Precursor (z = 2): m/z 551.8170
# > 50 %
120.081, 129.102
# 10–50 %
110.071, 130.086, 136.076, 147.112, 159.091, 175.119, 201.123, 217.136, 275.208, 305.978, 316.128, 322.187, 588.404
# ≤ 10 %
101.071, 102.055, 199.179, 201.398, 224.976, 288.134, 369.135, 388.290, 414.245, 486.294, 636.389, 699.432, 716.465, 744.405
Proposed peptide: [-17.0265]-QGFAQSLLKK (0.99)
Chemical formula: C51H83N13O14 | Theoretical neutral mass: 1101.6182 Da | Matched intensity: 62% | Bond coverage: 6 of 9 | Neutral mass: 1101.619 Da
Matched peaks:
ion	m/z
imm. F	120.081
y1-H2O	129.102
y1	147.112
y5	588.404
b3	316.128
int SL	201.123
y1-NH3	130.086
y2	275.208
y6-NH3	699.432
imm. Q	101.071
y6	716.465
y3	388.290
a3	288.134

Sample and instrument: The sample was sourced from Homo sapiens. Conditions of this sample: run type: fraction series; material: kidney cortex biopsy, pooled; fraction: gel slice 05. Protease used: trypsin. Instrument used: Q Exactive HF.